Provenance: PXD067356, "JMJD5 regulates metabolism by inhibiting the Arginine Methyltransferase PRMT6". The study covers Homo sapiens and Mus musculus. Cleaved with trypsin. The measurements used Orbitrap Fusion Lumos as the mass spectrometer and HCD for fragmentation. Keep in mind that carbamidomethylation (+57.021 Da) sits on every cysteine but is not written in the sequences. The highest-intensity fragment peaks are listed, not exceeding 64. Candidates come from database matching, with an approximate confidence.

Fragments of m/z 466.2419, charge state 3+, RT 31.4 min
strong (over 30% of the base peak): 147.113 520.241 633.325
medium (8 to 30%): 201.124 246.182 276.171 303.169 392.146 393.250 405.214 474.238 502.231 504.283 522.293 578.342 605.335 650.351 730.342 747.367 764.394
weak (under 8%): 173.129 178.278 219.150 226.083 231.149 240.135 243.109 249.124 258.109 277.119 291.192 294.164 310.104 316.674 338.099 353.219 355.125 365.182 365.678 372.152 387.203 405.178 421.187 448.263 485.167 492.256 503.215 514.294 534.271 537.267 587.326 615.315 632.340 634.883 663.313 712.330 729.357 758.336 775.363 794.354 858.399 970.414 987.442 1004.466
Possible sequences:
1. KFEDINQEFVK 99%
Mods: none
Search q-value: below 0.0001
Source protein: Uveal autoantigen with coiled-coil domains and ankyrin repeats (UACA, Q9BZF9)
Protein positions: 889-899
Taxon: Homo sapiens
Precursor neutral mass: 1395.704 Da
Order not fixed by the main ion series: K1-F2
Interpreted peaks: 147.11 (y_1); 243.11 (internal-NQ); 246.18 (y_2); 249.12 (internal-FE-CO); 258.11 (internal-QE); 276.17 (b_2); 277.12 (internal-FE); 316.67 (y_5-H2O++); 365.18 (b_6-H2O++); 365.68 (b_6-NH3++); 372.15 (internal-NQE); 387.20 (b_3-H2O); 392.15 (internal-FED); 393.25 (y_3); 405.18 (internal-QEF); 405.21 (b_3); 502.23 (b_4-H2O); 503.22 (b_4-NH3); 504.28 (y_4-H2O); 520.24 (b_4); 522.29 (y_4); 615.32 (b_5-H2O); 632.34 (y_5-H2O); 633.33 (b_5); 650.35 (y_5); 729.36 (b_6-H2O); 730.34 (b_6-NH3); 747.37 (b_6); 764.39 (y_6); 858.40 (b_7-NH3); 987.44 (b_8-NH3); 1004.47 (b_8)